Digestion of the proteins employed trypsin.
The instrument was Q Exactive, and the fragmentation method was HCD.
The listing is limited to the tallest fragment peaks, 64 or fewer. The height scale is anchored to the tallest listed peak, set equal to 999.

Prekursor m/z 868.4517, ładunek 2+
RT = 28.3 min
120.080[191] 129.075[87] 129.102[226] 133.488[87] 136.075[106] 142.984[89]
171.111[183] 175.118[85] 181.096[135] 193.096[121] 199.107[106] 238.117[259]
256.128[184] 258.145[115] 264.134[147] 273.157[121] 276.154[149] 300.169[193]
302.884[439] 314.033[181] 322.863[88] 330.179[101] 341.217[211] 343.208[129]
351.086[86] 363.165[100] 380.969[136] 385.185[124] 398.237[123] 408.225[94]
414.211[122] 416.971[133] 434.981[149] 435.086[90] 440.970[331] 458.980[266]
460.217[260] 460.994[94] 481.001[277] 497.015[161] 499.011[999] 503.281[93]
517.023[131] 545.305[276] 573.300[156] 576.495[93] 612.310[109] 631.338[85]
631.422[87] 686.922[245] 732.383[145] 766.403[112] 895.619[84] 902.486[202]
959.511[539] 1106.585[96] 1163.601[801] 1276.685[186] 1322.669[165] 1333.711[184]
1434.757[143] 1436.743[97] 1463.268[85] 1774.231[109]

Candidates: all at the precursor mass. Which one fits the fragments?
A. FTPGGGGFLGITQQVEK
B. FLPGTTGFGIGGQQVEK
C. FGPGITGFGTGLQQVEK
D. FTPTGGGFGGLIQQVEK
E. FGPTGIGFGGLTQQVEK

Answer: E
Per candidate, the matched b and y ions number 8 for A, 3 for B, 10 for C, 3 for D and 14 for E.

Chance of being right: 99%
Ions assigned:
ion	m/z
y11	1163.601
y9	959.511
a6	545.305
b5	460.217
int. GPT-H2O	238.117
y1-H2O	129.102
y8	902.486
F immonium	120.080
y12	1276.685
int. GPT	256.128
y13	1333.711
b6	573.300
y2	276.154
y6	732.383
y14	1434.757
b4-H2O	385.185
y2-H2O	258.145
y15(2+)	766.403
b7-H2O	612.310
y10	1106.585
y4	503.281
y5	631.338